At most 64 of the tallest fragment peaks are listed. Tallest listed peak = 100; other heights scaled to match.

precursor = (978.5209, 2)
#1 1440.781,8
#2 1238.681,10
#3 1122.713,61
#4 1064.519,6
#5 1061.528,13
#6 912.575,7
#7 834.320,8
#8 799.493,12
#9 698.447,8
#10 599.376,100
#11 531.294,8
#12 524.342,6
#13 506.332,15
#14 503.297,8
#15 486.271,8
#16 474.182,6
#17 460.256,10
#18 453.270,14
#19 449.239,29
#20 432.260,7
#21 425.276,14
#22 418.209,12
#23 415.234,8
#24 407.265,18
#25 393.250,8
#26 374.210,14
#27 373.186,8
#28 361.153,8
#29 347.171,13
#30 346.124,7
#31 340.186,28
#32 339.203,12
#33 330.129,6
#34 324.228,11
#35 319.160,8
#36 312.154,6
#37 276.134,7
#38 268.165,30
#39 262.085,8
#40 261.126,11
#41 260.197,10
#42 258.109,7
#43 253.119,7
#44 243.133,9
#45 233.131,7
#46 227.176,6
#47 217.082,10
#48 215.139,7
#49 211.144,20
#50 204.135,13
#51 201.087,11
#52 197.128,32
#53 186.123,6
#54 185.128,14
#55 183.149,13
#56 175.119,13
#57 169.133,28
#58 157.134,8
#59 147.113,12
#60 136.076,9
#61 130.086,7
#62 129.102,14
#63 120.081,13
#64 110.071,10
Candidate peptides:
  SEEQM(ox)NVPIITVPLEIK | 0.99
Modifications: oxidation on M5; Elemental formula: C86H146N20O29S; Monoisotopic mass: 1955.0285 Da; Intensity explained: 39%; Backbone bonds with an ion: 10 of 16; Organism: Spodoptera frugiperda; Order taken from the database: S1-E2, M5-V7, P8-I9, P13-E15
Fragment matches:
#1 1440.781,8 <unknown>
#2 1238.681,10 <unknown>
#3 1122.713,61 <y10>
#4 1064.519,6 <unknown>
#5 1061.528,13 <unknown>
#6 912.575,7 <y8>
#7 834.320,8 <unknown>
#8 799.493,12 <y7>
#9 698.447,8 <y6>
#10 599.376,100 <y5>
#11 531.294,8 <unknown>
#12 524.342,6 <internal PIITV>
#13 506.332,15 <unknown>
#14 503.297,8 <unknown>
#15 486.271,8 <unknown>
#16 474.182,6 <b4>
#17 460.256,10 <unknown>
#18 453.270,14 <internal PLEI>
#19 449.239,29 <unknown>
#20 432.260,7 <unknown>
#21 425.276,14 <internal PIIT>
#22 418.209,12 <unknown>
#23 415.234,8 <unknown>
#24 407.265,18 <unknown>
#25 393.250,8 <unknown>
#26 374.210,14 <unknown>
#27 373.186,8 <unknown>
#28 361.153,8 <internal M(ox)NV>
#29 347.171,13 <unknown>
#30 346.124,7 <b3>
#31 340.186,28 <internal PLE>
#32 339.203,12 <unknown>
#33 330.129,6 <unknown>
#34 324.228,11 <internal PII>
#35 319.160,8 <unknown>
#36 312.154,6 <unknown>
#37 276.134,7 <unknown>
#38 268.165,30 <unknown>
#39 262.085,8 <unknown>
#40 261.126,11 <unknown>
#41 260.197,10 <y2>
#42 258.109,7 <unknown>
#43 253.119,7 <unknown>
#44 243.133,9 <unknown>
#45 233.131,7 <unknown>
#46 227.176,6 <unknown>
#47 217.082,10 <b2>
#48 215.139,7 <unknown>
#49 211.144,20 <unknown>
#50 204.135,13 <unknown>
#51 201.087,11 <unknown>
#52 197.128,32 <unknown>
#53 186.123,6 <unknown>
#54 185.128,14 <unknown>
#55 183.149,13 <unknown>
#56 175.119,13 <unknown>
#57 169.133,28 <unknown>
#58 157.134,8 <unknown>
#59 147.113,12 <y1>
#60 136.076,9 <unknown>
#61 130.086,7 <y1-NH3>
#62 129.102,14 <y1-H2O>
#63 120.081,13 <unknown>
#64 110.071,10 <unknown>

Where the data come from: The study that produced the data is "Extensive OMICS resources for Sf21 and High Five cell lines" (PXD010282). Species listed for the study: Spodoptera frugiperda and Trichoplusia ni. Sample details: strain: Sf21; material: cells; extract: tryptic peptides, high pH reversed-phase prefractionated; method: MaxQuant Andromeda peak list, HCD FTMS. Proteins were subjected to digestion with trypsin. Multiply charged fragments may be listed at their singly charged m/z, since the data were charge-deconvoluted.